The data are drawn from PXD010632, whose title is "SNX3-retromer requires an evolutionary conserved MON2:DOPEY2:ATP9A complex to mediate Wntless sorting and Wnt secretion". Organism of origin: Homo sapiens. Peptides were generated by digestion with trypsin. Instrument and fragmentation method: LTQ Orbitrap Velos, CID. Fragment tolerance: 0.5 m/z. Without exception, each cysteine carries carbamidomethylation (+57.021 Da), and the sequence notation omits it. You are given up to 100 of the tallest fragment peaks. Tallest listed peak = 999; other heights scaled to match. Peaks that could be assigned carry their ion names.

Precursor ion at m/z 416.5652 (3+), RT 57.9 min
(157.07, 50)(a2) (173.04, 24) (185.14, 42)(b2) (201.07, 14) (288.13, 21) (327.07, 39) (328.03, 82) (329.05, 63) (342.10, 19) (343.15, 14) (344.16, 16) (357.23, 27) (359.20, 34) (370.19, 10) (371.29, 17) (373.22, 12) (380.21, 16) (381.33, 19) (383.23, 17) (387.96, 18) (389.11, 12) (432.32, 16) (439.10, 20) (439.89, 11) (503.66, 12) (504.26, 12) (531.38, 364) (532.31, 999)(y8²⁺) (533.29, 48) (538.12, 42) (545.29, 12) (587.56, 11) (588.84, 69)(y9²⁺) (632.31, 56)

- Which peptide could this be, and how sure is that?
  ALGEYLER(+6.02)ER(+6.02) - very high, 99%